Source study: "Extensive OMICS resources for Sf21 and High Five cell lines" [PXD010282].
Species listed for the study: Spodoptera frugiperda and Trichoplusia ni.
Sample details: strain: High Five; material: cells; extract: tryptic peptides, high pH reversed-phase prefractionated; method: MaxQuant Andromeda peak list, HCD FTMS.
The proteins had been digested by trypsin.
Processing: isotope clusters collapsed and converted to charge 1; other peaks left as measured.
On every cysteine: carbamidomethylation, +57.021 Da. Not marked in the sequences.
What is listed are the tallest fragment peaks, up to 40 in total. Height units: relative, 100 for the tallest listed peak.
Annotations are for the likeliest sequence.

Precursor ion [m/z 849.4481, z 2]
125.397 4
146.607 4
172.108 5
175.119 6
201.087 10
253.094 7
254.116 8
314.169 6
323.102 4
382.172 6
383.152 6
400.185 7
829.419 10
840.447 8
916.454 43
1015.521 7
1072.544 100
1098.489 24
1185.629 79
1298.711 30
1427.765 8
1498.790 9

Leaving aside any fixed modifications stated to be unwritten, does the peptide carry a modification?
No.

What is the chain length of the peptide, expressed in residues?
16 amino acid residues.

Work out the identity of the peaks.
y10 1072.54
y11 1185.63
y8 916.45
y12 1298.71
y7 829.42
int. AE 201.09
y14 1498.79
y13 1427.77
precursor-H2O^2+ 840.45
b3-NH3 254.12
y9 1015.52
b4 400.19
y1 175.12
b4-H2O 382.17
b4-NH3 383.15
int. AEI 314.17
a2 172.11

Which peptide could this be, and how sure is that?
QAAEILGVSYGTLYGR (99%)

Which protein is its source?
LOW QUALITY PROTEIN: uncharacterized protein LOC118278641 (LOC118278641, A0A9R0E5S8, Spodoptera frugiperda), residues 476 to 491; it is shared, with other genes numbering 2.